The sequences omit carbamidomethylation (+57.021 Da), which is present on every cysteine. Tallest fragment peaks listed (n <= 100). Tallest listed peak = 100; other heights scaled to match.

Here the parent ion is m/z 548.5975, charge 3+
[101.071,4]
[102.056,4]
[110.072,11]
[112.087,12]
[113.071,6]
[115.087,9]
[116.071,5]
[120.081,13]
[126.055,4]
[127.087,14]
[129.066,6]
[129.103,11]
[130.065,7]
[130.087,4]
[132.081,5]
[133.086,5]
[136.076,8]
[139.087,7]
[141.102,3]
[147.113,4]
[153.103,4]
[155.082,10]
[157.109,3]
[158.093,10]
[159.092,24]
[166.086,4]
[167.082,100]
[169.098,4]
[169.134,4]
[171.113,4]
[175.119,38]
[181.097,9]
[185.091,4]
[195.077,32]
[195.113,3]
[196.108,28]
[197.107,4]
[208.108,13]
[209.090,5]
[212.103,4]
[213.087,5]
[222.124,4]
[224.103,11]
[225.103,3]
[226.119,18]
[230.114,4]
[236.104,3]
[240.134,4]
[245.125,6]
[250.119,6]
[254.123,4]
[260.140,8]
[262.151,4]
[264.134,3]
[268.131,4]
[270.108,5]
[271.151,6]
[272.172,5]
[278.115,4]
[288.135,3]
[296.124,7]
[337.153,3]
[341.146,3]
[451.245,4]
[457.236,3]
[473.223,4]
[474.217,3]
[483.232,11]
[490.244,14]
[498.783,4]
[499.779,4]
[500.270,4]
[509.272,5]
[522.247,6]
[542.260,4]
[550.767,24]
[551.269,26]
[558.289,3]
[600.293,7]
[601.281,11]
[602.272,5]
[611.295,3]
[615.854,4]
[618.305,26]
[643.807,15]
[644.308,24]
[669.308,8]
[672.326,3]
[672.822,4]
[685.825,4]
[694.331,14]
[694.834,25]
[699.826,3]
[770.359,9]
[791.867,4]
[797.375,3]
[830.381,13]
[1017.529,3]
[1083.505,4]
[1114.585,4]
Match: GPPT(+79.97)PPPPVMHSPPR (0.90)
Modified residues: phosphorylation on T4
Chemical formula: C71H111N20O21PS
Calculated mass: 1642.7691 Da
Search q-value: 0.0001
Measured neutral mass: 1642.771 Da
What each peak is: y1 (175.119) | y2 (272.172) | y9 (1017.529) | y9^2+ (509.272) | y10 (1114.585) | b2 (155.082) | y1-18 (157.109) | y1-17 (158.093) | a2 (127.087) | Imm-H (110.072) | Imm-R-17 (112.087)

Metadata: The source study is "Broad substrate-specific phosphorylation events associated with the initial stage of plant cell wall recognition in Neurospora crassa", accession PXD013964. The material is from Neurospora crassa. Digestion: trypsin. The data come from Q Exactive.